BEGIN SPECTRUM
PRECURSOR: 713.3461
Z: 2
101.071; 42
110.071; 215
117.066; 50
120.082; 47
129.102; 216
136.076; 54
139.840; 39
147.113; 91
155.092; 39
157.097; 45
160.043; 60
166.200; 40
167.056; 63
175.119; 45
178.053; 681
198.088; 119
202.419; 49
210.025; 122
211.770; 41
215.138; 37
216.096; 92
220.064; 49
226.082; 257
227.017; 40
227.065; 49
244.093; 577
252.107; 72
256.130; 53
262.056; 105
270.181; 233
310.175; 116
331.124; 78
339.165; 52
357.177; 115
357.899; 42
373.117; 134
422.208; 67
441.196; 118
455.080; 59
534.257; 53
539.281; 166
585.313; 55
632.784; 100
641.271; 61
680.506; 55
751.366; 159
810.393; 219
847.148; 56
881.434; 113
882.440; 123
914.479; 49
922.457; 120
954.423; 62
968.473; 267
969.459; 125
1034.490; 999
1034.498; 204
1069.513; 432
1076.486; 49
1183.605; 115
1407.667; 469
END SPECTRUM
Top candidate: QDLTSAD(cam)VTQYK - 75%
Measured neutral mass: 1424.678 Da
Explained peaks: a1 = 101.071, y1-H2O = 129.102, imm(Y) = 136.076, y1 = 147.113, a2 = 216.096, b2-H2O = 226.082, b2-NH3 = 227.065, b2 = 244.093, y2 = 310.175, int. SAD(cam) = 331.124, b3-H2O = 339.165, b3 = 357.177, b4-NH3 = 441.196, y4 = 539.281, y6 = 810.393, y7 = 881.434, y7 iso1 = 882.440, y8 = 968.473, y9 = 1069.513

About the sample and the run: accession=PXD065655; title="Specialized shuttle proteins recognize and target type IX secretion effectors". organism=Flavobacterium johnsoniae. Sample conditions: strain: CJ1827 (streptomycin-resistant derivative of ATCC 17061); material: cell lysate; medium: Casitone Yeast Extract (CYE); extract: anti-GFP co-immunoprecipitation after DSSO cross-linking. The protein sample was treated with trypsin for digestion. MS used: Q Exactive Plus. These are deconvoluted peaks, so an ion of higher charge, the precursor included, can appear at its 1+ m/z.